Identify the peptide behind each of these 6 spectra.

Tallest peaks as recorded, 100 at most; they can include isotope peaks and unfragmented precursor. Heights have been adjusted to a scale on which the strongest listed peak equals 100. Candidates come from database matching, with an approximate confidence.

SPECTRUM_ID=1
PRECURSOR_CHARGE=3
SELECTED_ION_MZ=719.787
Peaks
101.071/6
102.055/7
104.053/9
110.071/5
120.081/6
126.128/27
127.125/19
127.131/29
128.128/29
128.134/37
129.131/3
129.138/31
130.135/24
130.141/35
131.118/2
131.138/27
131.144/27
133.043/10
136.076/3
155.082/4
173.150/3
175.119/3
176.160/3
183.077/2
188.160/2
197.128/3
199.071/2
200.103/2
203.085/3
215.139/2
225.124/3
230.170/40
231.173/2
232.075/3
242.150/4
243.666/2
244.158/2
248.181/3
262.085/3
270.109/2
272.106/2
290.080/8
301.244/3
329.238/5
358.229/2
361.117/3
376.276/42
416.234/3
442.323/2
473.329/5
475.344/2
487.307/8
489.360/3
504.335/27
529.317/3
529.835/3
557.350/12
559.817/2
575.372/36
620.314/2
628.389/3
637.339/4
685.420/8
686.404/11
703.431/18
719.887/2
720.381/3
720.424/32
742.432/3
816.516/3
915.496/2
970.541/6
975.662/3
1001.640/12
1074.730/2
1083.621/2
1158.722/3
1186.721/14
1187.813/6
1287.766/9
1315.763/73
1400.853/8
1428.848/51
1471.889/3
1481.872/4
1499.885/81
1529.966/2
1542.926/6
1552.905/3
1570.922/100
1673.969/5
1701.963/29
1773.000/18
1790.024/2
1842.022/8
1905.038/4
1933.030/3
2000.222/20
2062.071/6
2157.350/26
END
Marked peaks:
376.276: y1 +K[+229.1629]
489.360: y2 +L
975.662: y4 +K[+229.1629]E
1074.730: y5 +V
1187.813: y6 +I
1529.966: y10
416.234: b2 +[+229.1629]-GE
529.317: b3 +L
628.389: b4 +V
742.432: b6 +GG
970.541: b8 +LD
1083.621: b9 +I
2157.350: p
102.055: imm(E)
230.170: intact tag
126.128: reporter ion
127.125: reporter ion
127.131: reporter ion
128.128: reporter ion
128.134: reporter ion
129.131: reporter ion
129.138: reporter ion
130.135: reporter ion
130.141: reporter ion
131.138: reporter ion
131.144: reporter ion
231.173: intact tag isotope
Best hit: [+229.1629]-GELVGGLDIVK[+229.1629]ELK[+229.1629]
Certainty: 0.90

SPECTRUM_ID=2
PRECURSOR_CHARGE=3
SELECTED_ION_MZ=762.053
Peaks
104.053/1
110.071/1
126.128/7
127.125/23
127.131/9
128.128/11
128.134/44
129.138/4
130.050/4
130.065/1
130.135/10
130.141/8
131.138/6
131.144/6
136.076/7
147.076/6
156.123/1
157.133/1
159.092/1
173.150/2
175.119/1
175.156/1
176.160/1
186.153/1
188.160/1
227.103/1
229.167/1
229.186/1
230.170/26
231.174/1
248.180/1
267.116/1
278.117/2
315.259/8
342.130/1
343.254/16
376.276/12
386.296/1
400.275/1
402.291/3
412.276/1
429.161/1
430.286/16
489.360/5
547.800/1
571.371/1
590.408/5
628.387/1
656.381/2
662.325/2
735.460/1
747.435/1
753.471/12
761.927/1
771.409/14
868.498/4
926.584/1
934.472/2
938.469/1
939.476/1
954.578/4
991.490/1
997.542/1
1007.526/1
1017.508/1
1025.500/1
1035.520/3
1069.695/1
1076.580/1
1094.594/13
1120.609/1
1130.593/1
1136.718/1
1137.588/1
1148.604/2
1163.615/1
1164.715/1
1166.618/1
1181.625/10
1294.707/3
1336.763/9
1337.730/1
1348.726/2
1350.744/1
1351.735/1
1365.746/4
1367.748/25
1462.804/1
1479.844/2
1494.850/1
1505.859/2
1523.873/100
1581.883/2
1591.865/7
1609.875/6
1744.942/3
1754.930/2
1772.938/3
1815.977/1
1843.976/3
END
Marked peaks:
147.076: y1 +Q
278.117: y2 +M
954.578: b4
1164.715: b6 +PL
1336.763: b8 +GD
1609.875: b10 +WS
1772.938: b11 +Y
1843.976: b12 +A
1591.865: b10-H2O
1754.930: b11-H2O
926.584: a4
1136.718: a6
1581.883: a10
1744.942: a11
1815.977: a12
104.053: imm(M)
110.071: imm(H)
136.076: imm(Y)
159.092: imm(W)
230.170: intact tag
126.128: reporter ion
127.125: reporter ion
127.131: reporter ion
128.128: reporter ion
128.134: reporter ion
129.138: reporter ion
130.135: reporter ion
130.141: reporter ion
131.138: reporter ion
131.144: reporter ion
231.174: intact tag isotope
Best hit: [+229.1629]-ETHK[+229.1629]PLGDWSYAYMQ
Certainty: 0.90

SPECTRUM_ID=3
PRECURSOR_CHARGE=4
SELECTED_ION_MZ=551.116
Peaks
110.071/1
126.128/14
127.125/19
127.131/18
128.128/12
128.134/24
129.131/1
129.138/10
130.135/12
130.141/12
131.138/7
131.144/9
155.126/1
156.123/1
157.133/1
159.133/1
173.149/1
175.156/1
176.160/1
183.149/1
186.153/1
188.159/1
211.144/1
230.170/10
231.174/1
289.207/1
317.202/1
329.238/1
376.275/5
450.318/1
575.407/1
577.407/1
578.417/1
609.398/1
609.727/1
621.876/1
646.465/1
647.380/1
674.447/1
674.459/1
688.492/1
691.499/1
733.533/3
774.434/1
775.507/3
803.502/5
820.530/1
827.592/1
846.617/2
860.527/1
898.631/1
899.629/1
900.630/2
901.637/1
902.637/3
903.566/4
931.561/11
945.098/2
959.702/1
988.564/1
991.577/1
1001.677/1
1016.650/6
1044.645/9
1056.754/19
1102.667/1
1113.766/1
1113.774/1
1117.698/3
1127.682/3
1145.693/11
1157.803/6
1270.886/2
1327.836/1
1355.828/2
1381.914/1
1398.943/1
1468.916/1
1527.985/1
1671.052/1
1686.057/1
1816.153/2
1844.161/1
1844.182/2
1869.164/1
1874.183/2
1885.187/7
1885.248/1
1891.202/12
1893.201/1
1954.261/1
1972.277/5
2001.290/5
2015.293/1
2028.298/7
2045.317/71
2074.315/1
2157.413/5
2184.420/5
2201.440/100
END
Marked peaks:
376.275: y1 +K[+229.1629]
733.533: y2 +K[+229.1629]
846.617: y3 +I
959.702: y4 +L
1056.754: y5 +P
1157.803: y6 +T
1270.886: y7 +L
1398.943: y8 +Q
1527.985: y9 +E
1885.248: y10 +K[+229.1629]
317.202: b1 +[+229.1629]-S
674.459: b2 +K[+229.1629]
803.502: b3 +E
931.561: b4 +Q
1044.645: b5 +L
1145.693: b6 +T
621.876: b7^2 +P
1355.828: b8 +L
1468.916: b9 +I
609.398: b10^3 +K[+229.1629]
1381.914: y8-NH3
1127.682: b6-H2O
289.207: a1
646.465: a2
775.507: a3
903.566: a4
1016.650: a5
1117.698: a6
1327.836: a8
2201.440: p
230.170: intact tag
126.128: reporter ion
127.125: reporter ion
127.131: reporter ion
128.128: reporter ion
128.134: reporter ion
129.131: reporter ion
129.138: reporter ion
130.135: reporter ion
130.141: reporter ion
131.138: reporter ion
131.144: reporter ion
231.174: intact tag isotope
609.727: b10^3 isotope
Best hit: [+229.1629]-SK[+229.1629]EQLTPLIK[+229.1629]K[+229.1629]
Certainty: 0.99

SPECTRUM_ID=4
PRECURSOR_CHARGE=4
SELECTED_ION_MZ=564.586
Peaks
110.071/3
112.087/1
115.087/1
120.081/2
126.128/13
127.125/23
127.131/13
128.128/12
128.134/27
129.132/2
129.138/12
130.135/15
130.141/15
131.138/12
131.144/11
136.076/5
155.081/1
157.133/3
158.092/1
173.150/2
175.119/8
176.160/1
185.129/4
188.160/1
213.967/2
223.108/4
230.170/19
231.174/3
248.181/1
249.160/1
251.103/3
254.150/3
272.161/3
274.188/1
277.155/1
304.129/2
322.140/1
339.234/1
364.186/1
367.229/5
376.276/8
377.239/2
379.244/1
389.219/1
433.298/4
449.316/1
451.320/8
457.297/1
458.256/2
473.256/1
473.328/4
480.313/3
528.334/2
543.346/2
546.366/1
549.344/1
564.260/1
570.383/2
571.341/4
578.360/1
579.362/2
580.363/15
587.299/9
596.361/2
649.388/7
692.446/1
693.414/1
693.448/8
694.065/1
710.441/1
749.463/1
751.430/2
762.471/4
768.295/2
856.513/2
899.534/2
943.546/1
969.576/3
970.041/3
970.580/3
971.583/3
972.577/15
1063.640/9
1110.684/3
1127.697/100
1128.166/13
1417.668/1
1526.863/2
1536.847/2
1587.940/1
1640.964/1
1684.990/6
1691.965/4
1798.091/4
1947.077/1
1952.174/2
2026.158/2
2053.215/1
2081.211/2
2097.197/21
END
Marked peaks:
175.119: y1 +R
1587.940: y10
1684.990: y11 +P
458.256: b4
571.341: b5 +L
1798.091: b12
1952.174: b14 +PG
2081.211: b15 +E
158.092: y1-NH3
543.346: a5
2053.215: a15
1128.166: p^2
112.087: imm(R-NH3)
120.081: imm(F)
230.170: intact tag
126.128: reporter ion
127.125: reporter ion
127.131: reporter ion
128.128: reporter ion
128.134: reporter ion
129.132: reporter ion
129.138: reporter ion
130.135: reporter ion
130.141: reporter ion
131.138: reporter ion
131.144: reporter ion
231.174: intact tag isotope
Best hit: [+229.1629]-GGGGLPPK[+229.1629]K[+229.1629]FGNPGER
Certainty: 0.90

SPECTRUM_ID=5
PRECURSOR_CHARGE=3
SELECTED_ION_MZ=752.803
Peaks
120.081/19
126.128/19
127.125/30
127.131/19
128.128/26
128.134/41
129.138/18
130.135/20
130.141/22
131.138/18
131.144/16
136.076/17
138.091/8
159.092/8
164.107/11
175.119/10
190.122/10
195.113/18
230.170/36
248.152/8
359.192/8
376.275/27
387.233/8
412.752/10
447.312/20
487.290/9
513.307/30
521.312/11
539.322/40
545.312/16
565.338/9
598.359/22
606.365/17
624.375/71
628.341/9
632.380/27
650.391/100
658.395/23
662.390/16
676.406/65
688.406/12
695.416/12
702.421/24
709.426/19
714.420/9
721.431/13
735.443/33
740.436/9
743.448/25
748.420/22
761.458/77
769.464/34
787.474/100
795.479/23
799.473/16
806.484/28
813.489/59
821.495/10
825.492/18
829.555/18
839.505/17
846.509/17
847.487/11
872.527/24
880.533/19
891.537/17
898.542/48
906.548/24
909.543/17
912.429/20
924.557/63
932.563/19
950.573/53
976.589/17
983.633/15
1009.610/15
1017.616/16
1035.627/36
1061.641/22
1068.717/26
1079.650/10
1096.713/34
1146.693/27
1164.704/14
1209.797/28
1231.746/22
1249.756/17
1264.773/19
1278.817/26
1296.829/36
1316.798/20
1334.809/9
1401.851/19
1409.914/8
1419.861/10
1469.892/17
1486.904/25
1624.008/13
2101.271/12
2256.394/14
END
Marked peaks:
376.275: y1 +K[+229.1629]
447.312: y2 +A
748.420: y4 +DW
847.487: y5 +V
714.420: y11^2
829.555: b3 +[+229.1629]-LK[+229.1629]E
983.633: b5 +PG
1096.713: b6 +L
1209.797: b7 +L
1296.829: b8 +S
1409.914: b9 +L
1624.008: b11 +VD
1278.817: b8-H2O
1068.717: a6
2256.394: p
159.092: imm(W)
230.170: intact tag
126.128: reporter ion
127.125: reporter ion
127.131: reporter ion
128.128: reporter ion
128.134: reporter ion
129.138: reporter ion
130.135: reporter ion
130.141: reporter ion
131.138: reporter ion
131.144: reporter ion
Best hit: [+229.1629]-LK[+229.1629]EPGLLSLVDWAK[+229.1629]
Certainty: 0.90

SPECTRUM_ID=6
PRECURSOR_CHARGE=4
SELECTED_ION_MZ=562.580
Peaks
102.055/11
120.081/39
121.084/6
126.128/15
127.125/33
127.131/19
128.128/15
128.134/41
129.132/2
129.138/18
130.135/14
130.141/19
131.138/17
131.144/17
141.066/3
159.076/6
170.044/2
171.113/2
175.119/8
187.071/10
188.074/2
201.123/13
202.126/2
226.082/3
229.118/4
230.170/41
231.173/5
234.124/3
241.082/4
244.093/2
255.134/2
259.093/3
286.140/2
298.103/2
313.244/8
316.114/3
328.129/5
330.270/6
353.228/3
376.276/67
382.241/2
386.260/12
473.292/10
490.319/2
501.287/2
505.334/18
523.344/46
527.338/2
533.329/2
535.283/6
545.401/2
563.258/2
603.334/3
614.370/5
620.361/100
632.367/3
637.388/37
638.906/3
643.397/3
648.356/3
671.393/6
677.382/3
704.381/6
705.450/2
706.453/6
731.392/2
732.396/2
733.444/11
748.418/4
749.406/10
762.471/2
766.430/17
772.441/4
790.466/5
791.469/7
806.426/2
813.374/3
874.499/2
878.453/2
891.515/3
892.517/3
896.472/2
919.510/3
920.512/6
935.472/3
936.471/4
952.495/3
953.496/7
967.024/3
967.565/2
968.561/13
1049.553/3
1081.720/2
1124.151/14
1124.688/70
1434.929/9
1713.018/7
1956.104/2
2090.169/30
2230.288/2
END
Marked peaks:
175.119: y1 +R
535.283: y5
813.374: y7 +YD
1434.929: b6
1713.018: b8 +YD
891.515: b9-H2O^2
1956.104: b11-H2O
1124.151: p^2
230.170: intact tag
126.128: reporter ion
127.125: reporter ion
127.131: reporter ion
128.128: reporter ion
128.134: reporter ion
129.132: reporter ion
129.138: reporter ion
130.135: reporter ion
130.141: reporter ion
131.138: reporter ion
131.144: reporter ion
231.173: intact tag isotope
Best hit: [+229.1629]-VLK[+229.1629]K[+229.1629]YDYDSSSVR
Certainty: 0.90

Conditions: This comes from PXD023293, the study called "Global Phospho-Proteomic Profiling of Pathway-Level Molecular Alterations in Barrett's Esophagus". The origin of the sample is Homo sapiens. Digestion enzyme: trypsin. Source instrument: Q Exactive HF-X. Peaks come from MaxQuant's processed lists, in which most multiply charged fragments are given as 1+.